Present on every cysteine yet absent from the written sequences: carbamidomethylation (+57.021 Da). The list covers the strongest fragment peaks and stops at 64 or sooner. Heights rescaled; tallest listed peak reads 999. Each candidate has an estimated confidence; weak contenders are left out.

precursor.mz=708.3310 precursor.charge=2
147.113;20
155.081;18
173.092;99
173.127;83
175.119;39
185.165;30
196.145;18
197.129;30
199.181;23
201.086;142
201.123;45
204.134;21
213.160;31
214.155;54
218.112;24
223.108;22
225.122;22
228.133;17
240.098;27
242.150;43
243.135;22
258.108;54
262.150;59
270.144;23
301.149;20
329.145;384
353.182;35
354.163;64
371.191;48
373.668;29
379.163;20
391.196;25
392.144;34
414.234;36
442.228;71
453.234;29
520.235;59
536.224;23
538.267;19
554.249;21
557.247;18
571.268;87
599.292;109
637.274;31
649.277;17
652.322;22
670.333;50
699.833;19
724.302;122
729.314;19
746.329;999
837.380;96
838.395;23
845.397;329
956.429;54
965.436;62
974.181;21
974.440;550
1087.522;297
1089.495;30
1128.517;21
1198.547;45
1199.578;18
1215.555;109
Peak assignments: {"y1 +R": 175.119, "y2 +S": 262.150, "y3 +E": 391.196, "y4 +E": 520.235, "y5 +E": 649.277, "y6 +P": 746.329, "y6^2": 373.668, "y7 +V": 845.397, "y8 +E": 974.440, "y9 +I": 1087.522, "b2 +AE": 201.086, "b3 +Q": 329.145, "b4 +I": 442.228, "b5 +E": 571.268, "b6 +V": 670.333, "y8-H2O": 956.429, "y10-NH3": 1198.547, "y10-H2O^2": 599.292, "b5-NH3": 554.249, "b6-H2O": 652.322, "a2": 173.092, "a3": 301.149, "a4": 414.234, "VP internal": 197.129, "QI-CO internal": 214.155, "IE-H2O internal": 225.122, "EQ-H2O internal": 240.098, "QI internal": 242.150, "IE internal": 243.135, "EQ internal": 258.108, "EQI-H2O internal": 353.182, "EQI internal": 371.191}
Matches:
1. AEQIEVPEEESR, probability 0.99
Measured neutral mass: 1414.647 Da
Order taken from the database: A1-E2

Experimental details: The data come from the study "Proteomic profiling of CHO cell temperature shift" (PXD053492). organism=Cricetulus griseus. Sample details: strain: CHO-K1 (monoclonal antibody producing); material: cells; medium: SFM-II; treatment: temperature shift to 31 °C. Digestion: trypsin. The instrument in this experiment was Orbitrap Eclipse; ions were fragmented by HCD.